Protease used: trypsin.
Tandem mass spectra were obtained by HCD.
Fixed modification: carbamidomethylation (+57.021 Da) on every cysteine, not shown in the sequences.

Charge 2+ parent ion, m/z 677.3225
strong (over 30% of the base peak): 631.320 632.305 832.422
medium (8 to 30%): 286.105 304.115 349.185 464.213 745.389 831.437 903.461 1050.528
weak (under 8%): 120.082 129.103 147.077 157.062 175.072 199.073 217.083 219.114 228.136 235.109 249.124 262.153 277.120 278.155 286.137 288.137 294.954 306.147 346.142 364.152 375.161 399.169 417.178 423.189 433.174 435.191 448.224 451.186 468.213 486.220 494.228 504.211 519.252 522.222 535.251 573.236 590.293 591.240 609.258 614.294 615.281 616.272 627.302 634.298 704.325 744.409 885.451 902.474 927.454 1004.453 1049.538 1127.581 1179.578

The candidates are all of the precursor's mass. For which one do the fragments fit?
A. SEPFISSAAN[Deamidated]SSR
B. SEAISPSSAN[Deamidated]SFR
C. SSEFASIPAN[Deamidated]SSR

C, which is SSEFASIPAN[Deamidated]SSR. Compare the matched b and y ions: 5 for A, 1 for B and 16 for C.

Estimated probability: 0.99
Explained peaks:
262.153,y2
349.185,y3
464.213,y4
535.251,y5
632.305,y6
745.389,y7
832.422,y8
903.461,y9
1050.528,y10
1179.578,y11
590.293,y11^2+
175.072,b2
304.115,b3
451.186,b4
522.222,b5
609.258,b6
614.294,y6-18
615.281,y6-17
885.451,y9-18
157.062,b2-18
286.105,b3-18
433.174,b4-18
504.211,b5-18
591.240,b6-18
704.325,b7-18
147.077,a2
423.189,a4
494.228,a5
199.073,internal-SE-18
217.083,internal-SE
219.114,internal-FA
249.124,internal-EF-28
277.120,internal-EF
288.137,internal-FAS-18
306.147,internal-FAS
346.142,internal-SEF-18
364.152,internal-SEF
435.191,internal-SEFA
120.082,imm F